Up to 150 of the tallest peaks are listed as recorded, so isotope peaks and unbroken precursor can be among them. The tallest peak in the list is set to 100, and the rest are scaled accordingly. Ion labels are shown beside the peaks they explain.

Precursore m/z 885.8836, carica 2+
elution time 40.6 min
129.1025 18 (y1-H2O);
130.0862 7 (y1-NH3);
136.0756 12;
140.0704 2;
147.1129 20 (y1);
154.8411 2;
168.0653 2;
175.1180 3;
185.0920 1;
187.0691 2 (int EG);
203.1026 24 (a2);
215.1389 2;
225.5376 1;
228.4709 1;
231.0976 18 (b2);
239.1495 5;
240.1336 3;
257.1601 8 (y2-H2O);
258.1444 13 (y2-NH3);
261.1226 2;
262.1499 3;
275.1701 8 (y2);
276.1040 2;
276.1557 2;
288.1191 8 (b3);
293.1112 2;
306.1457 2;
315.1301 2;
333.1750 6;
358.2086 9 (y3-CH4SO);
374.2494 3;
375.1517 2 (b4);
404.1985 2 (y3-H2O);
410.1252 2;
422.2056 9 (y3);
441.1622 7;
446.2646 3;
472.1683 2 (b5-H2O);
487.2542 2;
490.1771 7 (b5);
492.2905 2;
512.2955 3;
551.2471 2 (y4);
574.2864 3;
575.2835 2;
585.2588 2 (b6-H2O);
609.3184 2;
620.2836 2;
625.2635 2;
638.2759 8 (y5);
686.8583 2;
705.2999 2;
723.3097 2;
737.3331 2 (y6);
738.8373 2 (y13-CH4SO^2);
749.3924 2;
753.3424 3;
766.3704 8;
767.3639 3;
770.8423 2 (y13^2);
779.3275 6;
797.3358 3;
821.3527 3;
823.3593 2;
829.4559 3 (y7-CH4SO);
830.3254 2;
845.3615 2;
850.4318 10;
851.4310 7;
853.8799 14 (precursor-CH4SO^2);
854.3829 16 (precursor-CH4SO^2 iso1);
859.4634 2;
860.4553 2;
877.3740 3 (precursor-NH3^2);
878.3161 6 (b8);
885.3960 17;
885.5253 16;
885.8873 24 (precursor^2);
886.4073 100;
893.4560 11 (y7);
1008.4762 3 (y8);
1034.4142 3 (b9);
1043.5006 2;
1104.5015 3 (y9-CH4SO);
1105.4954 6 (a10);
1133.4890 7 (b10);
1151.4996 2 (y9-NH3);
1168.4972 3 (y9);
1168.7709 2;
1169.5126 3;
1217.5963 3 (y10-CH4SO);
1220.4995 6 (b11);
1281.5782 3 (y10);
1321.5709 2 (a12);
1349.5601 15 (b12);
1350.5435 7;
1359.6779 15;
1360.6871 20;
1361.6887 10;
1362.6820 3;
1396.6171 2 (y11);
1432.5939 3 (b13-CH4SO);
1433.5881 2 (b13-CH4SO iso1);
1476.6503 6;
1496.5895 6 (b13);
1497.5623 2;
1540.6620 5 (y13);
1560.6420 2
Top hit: TEGSDLC(cam)DRVSEM(ox)QK - very strong
Modifications: carbamidomethylation on C7 and oxidation on M13
Molecular formula: C68H115N21O30S2
Monoisotopic mass: 1769.7560 Da
Error: -1.9 ppm
Cleavages seen: 13 of 14
Source protein: Dolichyl-diphosphooligosaccharide--protein glycosyltransferase subunit 1 (RPN1, P04843)
Position in protein: 539-553
Residues the ladder does not order: T1-E2

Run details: Origin (species): Homo sapiens. Sample details: material: cell line; strain: COV318. Protein digestion was performed with trypsin. Spectra were acquired by HCD fragmentation.